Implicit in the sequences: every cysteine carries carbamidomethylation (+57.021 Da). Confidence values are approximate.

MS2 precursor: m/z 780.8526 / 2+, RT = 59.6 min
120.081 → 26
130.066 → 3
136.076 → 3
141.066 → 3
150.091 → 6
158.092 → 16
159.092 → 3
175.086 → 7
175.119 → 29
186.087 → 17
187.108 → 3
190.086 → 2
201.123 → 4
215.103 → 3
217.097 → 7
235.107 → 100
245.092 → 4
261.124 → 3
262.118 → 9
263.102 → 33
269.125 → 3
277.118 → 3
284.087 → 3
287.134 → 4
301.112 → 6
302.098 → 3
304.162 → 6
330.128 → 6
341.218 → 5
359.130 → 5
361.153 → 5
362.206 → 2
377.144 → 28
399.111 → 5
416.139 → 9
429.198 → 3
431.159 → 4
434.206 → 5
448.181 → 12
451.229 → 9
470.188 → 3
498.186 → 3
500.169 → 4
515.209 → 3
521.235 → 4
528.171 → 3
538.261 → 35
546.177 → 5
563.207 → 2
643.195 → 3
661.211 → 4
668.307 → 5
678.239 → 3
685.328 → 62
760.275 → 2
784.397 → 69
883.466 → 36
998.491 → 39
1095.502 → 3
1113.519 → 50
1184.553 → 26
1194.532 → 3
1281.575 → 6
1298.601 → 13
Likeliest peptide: DFNADDVVFSFER - 99%
Mods: none | Chemical formula: C70H97N17O24 | Calculated mass: 1559.6892 Da | Error: +0.9 ppm | Explained intensity: 89% | Bond coverage: 11 of 12 | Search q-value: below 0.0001 | Observed mass: 1559.691 Da | Order taken from the database: D1-F2
Fragment ions: 120.08 immonium F | 158.09 y1-NH3 | 175.12 y1 | 186.09 internal NA | 187.11 internal DV-CO | 215.10 internal DV | 235.11 a2 | 245.09 b2-H2O | 262.12 internal FN | 263.10 b2 | 277.12 internal FE | 287.13 y2-NH3 | 301.11 internal NAD | 302.10 internal ADD | 304.16 y2 | 330.13 internal DDV | 359.13 b3-H2O | 377.14 b3 | 416.14 internal NADD | 429.20 internal DDVV | 431.16 b4-NH3 | 434.21 y3-NH3 | 448.18 b4 | 451.23 y3 | 521.24 y4-NH3 | 538.26 y4 | 546.18 b5-NH3 | 563.21 b5 | 661.21 b6-NH3 | 668.31 y5-NH3 | 678.24 b6 | 685.33 y5 | 760.28 b7-NH3 | 784.40 y6 | 883.47 y7 | 998.49 y8 | 1095.50 y9-H2O | 1113.52 y9 | 1184.55 y10 | 1281.58 y11-NH3 | 1298.60 y11

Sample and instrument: Protease for the digest: trypsin. Setup: Q Exactive, HCD.